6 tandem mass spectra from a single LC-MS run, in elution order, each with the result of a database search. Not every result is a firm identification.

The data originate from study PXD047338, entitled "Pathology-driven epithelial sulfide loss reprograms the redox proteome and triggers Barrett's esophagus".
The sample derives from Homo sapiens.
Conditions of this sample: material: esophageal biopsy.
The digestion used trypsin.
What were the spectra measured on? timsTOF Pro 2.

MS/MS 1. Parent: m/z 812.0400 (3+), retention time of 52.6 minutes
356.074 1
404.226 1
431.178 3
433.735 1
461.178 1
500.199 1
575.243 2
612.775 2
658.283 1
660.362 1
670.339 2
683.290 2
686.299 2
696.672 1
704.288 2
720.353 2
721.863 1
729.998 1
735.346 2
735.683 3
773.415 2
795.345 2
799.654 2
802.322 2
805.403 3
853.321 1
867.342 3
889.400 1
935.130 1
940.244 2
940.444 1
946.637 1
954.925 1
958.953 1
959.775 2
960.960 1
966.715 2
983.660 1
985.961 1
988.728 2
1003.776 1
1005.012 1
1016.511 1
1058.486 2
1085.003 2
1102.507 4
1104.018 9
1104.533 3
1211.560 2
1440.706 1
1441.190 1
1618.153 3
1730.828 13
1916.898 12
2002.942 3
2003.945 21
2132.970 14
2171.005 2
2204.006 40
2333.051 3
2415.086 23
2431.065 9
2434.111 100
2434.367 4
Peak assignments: none made
Suggested sequence: unidentified

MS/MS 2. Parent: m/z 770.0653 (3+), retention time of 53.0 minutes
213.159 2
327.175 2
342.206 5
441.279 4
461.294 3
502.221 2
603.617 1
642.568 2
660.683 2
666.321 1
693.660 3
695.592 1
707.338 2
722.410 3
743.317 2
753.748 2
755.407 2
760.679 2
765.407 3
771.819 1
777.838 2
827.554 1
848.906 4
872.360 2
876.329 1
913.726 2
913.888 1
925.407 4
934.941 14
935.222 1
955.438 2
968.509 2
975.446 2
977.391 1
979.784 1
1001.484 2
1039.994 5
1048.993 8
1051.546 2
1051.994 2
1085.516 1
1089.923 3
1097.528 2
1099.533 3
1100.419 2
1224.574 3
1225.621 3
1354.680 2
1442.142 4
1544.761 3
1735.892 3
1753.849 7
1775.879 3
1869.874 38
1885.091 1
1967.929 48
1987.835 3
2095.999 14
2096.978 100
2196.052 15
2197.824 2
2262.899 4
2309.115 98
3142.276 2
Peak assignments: y15 = 1753.849, y18 +EVN = 2095.999, b2 +LV = 213.159, b3 +E = 342.206, b4 +V = 441.279, b7 +NGE[+14.0157] = 755.407, b9 +NV = 968.509, b10 +E = 1097.528, b11 +K = 1225.621, b12 +E = 1354.680, y15-18 = 1735.892, y18-17^2 = 1039.994
Suggested sequence: LVEVNGE[+14.0157]NVEKETHQQVVSR (0.30)

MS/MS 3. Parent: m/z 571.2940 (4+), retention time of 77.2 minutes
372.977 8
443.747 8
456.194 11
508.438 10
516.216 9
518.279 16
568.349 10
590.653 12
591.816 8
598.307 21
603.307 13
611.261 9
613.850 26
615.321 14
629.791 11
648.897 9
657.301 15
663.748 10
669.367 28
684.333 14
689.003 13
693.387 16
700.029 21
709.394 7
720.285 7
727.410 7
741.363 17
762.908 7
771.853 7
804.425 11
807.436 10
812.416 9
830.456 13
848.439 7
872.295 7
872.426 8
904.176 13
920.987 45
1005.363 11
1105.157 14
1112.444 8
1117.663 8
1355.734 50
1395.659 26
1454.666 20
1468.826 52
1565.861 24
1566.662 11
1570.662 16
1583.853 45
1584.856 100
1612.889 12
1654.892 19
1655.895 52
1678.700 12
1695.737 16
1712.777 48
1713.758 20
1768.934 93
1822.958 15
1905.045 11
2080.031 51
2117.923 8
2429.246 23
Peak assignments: y4 = 615.321, y9^2 = 613.850, y10 +E = 1355.734, y11 +L = 1468.826, y12 +D = 1583.853, y13 +A = 1654.892, y14 +N = 1768.934, y17^3 +EEA = 700.029, b14^3 = 518.279, y4-17 = 598.307, y10-18^2 = 669.367, y12-18 = 1565.861, y15-17 = 1822.958, y17-18 = 2080.031, b6-17 = 611.261
Suggested sequence: ALEEANADLEVKIRDW[+31.9898]HLK (0.80)

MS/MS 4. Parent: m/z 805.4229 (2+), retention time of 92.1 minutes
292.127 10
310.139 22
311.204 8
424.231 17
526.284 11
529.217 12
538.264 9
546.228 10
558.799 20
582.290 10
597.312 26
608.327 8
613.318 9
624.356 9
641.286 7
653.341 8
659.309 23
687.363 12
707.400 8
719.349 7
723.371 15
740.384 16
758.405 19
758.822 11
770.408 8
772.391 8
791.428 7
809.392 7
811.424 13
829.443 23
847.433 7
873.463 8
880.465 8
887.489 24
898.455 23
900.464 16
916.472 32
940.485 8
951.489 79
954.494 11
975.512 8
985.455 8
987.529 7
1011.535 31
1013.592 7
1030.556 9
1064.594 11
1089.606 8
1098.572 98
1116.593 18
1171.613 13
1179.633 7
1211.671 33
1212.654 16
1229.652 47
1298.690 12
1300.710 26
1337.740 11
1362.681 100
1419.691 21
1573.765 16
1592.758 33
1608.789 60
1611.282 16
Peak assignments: y2 +QY = 310.139, b7 = 687.363, b8 +A = 758.405, b9 +A = 829.443, b10 +S = 916.472, b12 +IS = 1116.593, b14 +LA = 1300.710, y2-18 = 292.127, b5-17 = 526.284, b8-18 = 740.384, b9-18 = 811.424, b10-18 = 898.455, b11-18 = 1011.535, b12-18 = 1098.572, b13-18 = 1211.671, b13-17 = 1212.654
Suggested sequence: QVTITGSAASISLAQY (0.90)
Mass error: -2.9 ppm
Cleavages seen: 6 of 15
Peptide ends: one end was not made by the enzyme
Order not shown by the fragments: Q1-S7, I11-S12, L13-A14, Q15-Y16

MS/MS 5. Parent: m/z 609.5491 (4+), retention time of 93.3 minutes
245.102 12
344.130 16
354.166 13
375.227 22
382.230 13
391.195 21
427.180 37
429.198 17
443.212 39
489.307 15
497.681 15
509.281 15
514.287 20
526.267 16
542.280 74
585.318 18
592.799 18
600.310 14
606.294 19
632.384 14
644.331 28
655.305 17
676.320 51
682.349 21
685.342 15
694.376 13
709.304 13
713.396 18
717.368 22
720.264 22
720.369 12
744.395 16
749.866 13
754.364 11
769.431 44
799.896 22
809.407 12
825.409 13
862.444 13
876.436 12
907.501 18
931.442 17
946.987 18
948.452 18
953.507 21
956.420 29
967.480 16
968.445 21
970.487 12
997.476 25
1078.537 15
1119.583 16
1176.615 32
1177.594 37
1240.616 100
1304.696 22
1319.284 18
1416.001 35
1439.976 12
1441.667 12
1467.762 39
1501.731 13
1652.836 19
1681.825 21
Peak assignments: y3 +M[+15.9949]PK = 391.195, y5 +LK = 632.384, y6 +H = 769.431, y10 = 1240.616, y12 +VQ = 1467.762, y14 +VD = 1681.825, b4 = 443.212, b5 +V = 542.280, b7 +PD = 754.364, b9 +VD = 968.445, b18^3 = 682.349, y9-64 = 1119.583, y10-64 = 1176.615, y11-17^2 = 676.320, b11-18 = 1177.594, a5 = 514.287, internal DVPD = 427.180, internal DVDV = 429.198
Suggested sequence: VDIDVPDVDVQGPDW[+15.9949]HLKM[+15.9949]PK (0.25); VDIDVPDVDVQGP[+15.9949]DWHLKM[+15.9949]PK (0.05)
Positional isomers that this scan does not fully resolve.

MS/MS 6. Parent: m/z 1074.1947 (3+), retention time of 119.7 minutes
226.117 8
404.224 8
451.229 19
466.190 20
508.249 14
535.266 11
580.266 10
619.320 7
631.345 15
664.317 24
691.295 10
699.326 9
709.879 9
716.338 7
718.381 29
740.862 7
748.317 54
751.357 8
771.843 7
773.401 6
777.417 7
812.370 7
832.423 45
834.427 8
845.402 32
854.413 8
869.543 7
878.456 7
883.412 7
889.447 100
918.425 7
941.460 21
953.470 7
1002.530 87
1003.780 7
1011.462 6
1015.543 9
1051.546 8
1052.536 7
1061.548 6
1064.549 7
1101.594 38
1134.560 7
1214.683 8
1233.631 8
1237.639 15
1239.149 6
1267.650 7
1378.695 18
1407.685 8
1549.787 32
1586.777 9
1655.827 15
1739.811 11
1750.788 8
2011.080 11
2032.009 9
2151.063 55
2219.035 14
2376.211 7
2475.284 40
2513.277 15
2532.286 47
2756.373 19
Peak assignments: y4 = 404.224, y7 +GGL = 631.345, y8 +S = 718.381, y10 +GG = 832.423, y11 +G = 889.447, y12 +I = 1002.530, y13 +V = 1101.594, y14 +L = 1214.683, y17 +YDY = 1655.827, y28 = 2513.277, b5 = 580.266, b22 = 2219.035, y18-17^2 = 854.413, b4-17 = 466.190, b6-17 = 691.295, b7-17 = 748.317, b15-18 = 1407.685, internal PQ = 226.117, internal PQPQ = 451.229, internal PQPQG = 508.249
Suggested sequence: QEPQPQGPPPAAGAVAS[-18.0106]YDYLVIGGGSGGLASAR (0.30)